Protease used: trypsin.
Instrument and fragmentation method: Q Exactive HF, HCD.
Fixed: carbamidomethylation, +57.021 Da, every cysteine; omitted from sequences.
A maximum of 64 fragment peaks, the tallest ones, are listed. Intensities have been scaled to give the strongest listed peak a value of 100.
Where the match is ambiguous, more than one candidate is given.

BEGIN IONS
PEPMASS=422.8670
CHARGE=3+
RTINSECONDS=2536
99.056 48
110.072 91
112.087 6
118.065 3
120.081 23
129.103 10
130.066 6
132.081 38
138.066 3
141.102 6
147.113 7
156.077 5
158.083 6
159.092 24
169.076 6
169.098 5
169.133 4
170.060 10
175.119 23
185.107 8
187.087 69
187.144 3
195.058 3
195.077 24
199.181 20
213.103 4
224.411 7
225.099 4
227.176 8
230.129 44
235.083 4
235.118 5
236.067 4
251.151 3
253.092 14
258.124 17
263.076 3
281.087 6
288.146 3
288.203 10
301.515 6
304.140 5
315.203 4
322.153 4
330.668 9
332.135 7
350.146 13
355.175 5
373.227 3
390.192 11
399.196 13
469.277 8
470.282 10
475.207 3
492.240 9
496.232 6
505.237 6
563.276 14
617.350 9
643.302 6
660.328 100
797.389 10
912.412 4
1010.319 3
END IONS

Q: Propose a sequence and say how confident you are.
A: AWPDHPAWMR, 98%

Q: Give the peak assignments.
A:
110.072: immonium H
112.087: immonium R-NH3
141.102: internal-PA-CO
159.092: immonium W
169.098: internal-PA
175.119: y1
225.099: internal-DH-CO
230.129: a2
235.118: internal-HP
253.092: internal-DH
258.124: b2
288.146: y2-H2O
322.153: y5-NH3^2+
330.668: y5^2+
350.146: internal-PDH
355.175: b3
399.196: y6^2+
475.207: y3-NH3
492.240: y3
496.232: y8-H2O^2+
505.237: y8^2+
563.276: y4
643.302: y5-NH3
660.328: y5
797.389: y6
912.412: y7

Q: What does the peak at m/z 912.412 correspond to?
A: mz=912.412; ion=y7; description=the last 7 residues (DHPAWMR), charge 1+

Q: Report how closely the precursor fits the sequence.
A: Using the theoretical m/z of 422.8661, one obtains an error of +2.2 ppm.

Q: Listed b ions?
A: b2 and b3.

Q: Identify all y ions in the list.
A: y1, y3, y4, y5, y6, y7 and y8.